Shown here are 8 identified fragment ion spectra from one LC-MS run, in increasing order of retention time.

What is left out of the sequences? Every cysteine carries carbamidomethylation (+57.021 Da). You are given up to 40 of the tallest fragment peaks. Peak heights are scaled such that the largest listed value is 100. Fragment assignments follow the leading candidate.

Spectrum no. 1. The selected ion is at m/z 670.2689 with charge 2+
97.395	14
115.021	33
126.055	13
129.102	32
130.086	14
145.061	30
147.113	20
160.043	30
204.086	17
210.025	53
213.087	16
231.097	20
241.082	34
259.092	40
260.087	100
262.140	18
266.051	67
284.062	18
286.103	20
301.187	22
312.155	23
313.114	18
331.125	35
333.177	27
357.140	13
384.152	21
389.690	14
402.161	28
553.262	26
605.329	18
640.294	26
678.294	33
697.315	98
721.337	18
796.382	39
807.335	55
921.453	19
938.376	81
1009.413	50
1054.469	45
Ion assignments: {"y1": 147.113, "y3": 333.177, "y6": 678.294, "y7": 807.335, "y8": 938.376, "y9": 1009.413, "b2": 145.061, "b3": 260.087, "b4": 331.125, "b5": 402.161, "y1-H2O": 129.102, "y1-NH3": 130.086, "b4-H2O": 313.114, "b5-H2O": 384.152}
Shortlist:
1. SGDAAMETDEGEK 99%
Modifications: none

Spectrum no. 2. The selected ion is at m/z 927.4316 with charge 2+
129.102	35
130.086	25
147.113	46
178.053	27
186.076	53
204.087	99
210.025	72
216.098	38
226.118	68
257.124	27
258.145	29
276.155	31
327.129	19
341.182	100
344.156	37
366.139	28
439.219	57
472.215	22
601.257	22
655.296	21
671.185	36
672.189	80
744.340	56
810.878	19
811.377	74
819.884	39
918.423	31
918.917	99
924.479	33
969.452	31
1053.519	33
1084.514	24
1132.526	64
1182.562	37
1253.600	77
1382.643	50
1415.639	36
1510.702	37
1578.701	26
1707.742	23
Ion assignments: {"y1": 147.113, "y2": 276.155, "y3": 439.219, "y5": 655.296, "y7": 924.479, "y8": 1053.519, "y9": 1182.562, "y10": 1253.600, "y11": 1382.643, "y12": 1510.702, "y13(2+)": 819.884, "b2": 216.098, "b3": 344.156, "b4": 472.215, "b5": 601.257, "b12": 1415.639, "b13": 1578.701, "b14": 1707.742, "y1-H2O": 129.102, "y1-NH3": 130.086, "y2-H2O": 258.145, "y13-H2O(2+)": 810.878, "y13-NH3(2+)": 811.377, "b3-NH3": 327.129, "p-H2O(2+)": 918.423, "p-NH3(2+)": 918.917, "int. QQ": 257.124}
Shortlist:
1. TNQQEAEELRSEYEK 99%
Modifications: none

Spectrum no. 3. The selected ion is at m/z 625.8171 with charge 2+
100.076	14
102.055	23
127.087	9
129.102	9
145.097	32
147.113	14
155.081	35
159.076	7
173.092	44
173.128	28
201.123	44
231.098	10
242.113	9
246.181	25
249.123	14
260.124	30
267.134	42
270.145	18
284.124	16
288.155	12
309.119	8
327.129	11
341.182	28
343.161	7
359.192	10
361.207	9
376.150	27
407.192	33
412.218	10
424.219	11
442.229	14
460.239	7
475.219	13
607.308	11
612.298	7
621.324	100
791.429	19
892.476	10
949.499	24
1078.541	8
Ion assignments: {"y1": 147.113, "y2": 246.181, "y3": 361.207, "y5": 621.324, "y7": 791.429, "y8": 892.476, "y9": 949.499, "y10": 1078.541, "b2": 173.092, "y1-H2O": 129.102, "y6-NH3(2+)": 359.192, "b2-H2O": 155.081, "b3-H2O": 284.124, "b7-H2O": 612.298, "a2": 145.097, "int. GT": 159.076, "int. TE": 231.098, "int. PYD": 376.150, "int. PYDV": 475.219, "immonium E": 102.055}
Shortlist:
1. ATEGTGIPYDVK 99%
Modifications: none

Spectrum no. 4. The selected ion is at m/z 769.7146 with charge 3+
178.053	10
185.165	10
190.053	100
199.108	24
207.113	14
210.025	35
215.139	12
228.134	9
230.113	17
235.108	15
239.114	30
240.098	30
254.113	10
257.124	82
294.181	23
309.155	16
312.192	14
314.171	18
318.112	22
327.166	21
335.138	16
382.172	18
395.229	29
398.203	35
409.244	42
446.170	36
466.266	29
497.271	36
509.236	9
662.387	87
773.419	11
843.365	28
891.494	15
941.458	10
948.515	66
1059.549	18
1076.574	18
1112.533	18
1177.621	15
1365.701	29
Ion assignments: {"y2": 294.181, "y3": 395.229, "y4": 466.266, "y6": 662.387, "y8": 891.494, "y9": 948.515, "y10": 1076.574, "y11": 1177.621, "y13": 1365.701, "y20(2+)": 1059.549, "b1": 190.053, "b2": 318.112, "b3": 446.170, "b7": 843.365, "y7-NH3": 773.419, "b2-CH4SO": 254.113, "b3-CH4SO": 382.172, "int. PT": 199.108, "int. TQ": 230.113, "int. QQ": 257.124, "int. QPT-H2O": 309.155, "int. QPT": 327.166, "int. PTQA": 398.203, "int. PTQAV": 497.271}
Shortlist:
1. [+42.0106]-M[+15.9949]QQPTQAVSTTQGTQPVATFK 99%
Modifications: acetylation on the N-terminus and oxidation on M1

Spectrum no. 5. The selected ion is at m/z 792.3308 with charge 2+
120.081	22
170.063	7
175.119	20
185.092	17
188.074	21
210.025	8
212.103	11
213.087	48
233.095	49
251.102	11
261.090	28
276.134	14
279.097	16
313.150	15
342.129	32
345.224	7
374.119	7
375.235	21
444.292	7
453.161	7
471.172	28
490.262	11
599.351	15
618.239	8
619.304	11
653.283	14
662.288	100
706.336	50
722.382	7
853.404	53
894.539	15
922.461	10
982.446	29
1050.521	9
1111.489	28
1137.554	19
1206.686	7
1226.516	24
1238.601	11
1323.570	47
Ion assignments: {"y1": 175.119, "y3": 375.235, "y4": 490.262, "y5": 619.304, "y6": 706.336, "y7": 853.404, "y8": 982.446, "y9": 1111.489, "y10": 1226.516, "y11": 1323.570, "y11(2+)": 662.288, "b2": 261.090, "y11-H2O(2+)": 653.283, "a2": 233.095, "int. PD-CO": 185.092, "int. PD": 213.087, "int. EPD": 342.129, "int. DEE": 374.119, "int. EPDE": 471.172, "int. PDEEF": 618.239, "immonium F": 120.081}
Shortlist:
1. MEPDEEFSEDSLR 99%
Modifications: none
Probable second peptide in the scan: AGFATSQEAYDVAVR (2+), giving b3 276.134, y3 345.224, y4 444.292, y6 722.382, y8 922.461, y9 1050.521, y10 1137.554, y11 1238.601

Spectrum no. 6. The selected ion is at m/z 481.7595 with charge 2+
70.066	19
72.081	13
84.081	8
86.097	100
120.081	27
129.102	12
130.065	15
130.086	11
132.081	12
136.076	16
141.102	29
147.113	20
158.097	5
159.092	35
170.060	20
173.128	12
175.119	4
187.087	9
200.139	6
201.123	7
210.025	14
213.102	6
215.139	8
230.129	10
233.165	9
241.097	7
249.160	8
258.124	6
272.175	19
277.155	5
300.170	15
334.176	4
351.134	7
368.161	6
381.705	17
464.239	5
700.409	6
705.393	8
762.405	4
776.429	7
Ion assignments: {"y1": 147.113, "y6": 705.393, "y7": 776.429, "b2": 258.124, "y1-H2O": 129.102, "y1-NH3": 130.086, "a2": 230.129, "immonium K-NH3": 84.081, "immonium L/I": 86.097, "immonium W": 159.092}
Shortlist:
1. WATASWIK 90%
Modifications: none

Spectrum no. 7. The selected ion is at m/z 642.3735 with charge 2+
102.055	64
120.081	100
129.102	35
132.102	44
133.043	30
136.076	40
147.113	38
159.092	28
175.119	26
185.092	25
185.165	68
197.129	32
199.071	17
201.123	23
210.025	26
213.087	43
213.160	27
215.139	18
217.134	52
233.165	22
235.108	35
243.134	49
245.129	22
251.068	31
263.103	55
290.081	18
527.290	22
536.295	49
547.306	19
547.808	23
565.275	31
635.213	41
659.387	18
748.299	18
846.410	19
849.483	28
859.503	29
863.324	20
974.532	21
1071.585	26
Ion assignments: {"y1": 147.113, "y5": 659.387, "y7": 859.503, "y8": 974.532, "y9": 1071.585, "y9(2+)": 536.295, "b2": 213.160, "y1-H2O": 129.102, "y9-H2O(2+)": 527.290, "a2": 185.165, "immonium W": 159.092}
Shortlist:
1. VLPDTVVNIWK 99%
Modifications: none

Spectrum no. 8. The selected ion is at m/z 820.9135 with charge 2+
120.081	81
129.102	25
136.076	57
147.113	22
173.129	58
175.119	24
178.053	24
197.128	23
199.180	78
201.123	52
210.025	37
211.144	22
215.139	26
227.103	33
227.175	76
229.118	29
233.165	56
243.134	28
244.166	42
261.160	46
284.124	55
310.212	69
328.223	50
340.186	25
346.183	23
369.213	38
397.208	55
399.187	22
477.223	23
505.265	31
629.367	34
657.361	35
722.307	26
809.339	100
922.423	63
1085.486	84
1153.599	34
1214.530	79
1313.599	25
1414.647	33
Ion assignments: {"y1": 175.119, "y3": 346.183, "y4": 477.223, "y6": 722.307, "y7": 809.339, "y8": 922.423, "y9": 1085.486, "y10": 1214.530, "y11": 1313.599, "y12": 1414.647, "b2": 227.175, "b3": 328.223, "b3-H2O": 310.212, "a2": 199.180, "int. TV-CO": 173.129, "int. LT-H2O": 197.128, "int. TV": 201.123, "int. LT": 215.139, "int. VE": 229.118, "int. VEYL": 505.265, "immonium Y": 136.076}
Shortlist:
1. LLTVEYLSNMMNGR 99%
Modifications: none

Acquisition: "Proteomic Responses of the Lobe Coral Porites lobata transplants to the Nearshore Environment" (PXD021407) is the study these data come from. The biological source of the sample is Porites lobata. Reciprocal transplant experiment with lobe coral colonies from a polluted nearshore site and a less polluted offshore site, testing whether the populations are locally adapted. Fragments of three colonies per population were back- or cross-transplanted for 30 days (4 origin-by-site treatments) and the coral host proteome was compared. Experimental condition: material: coral fragment; extract: host S9 post-mitochondrial protein fraction, tryptic digest. Protein digestion was performed with trypsin. These are HCD spectra acquired on Q Exactive.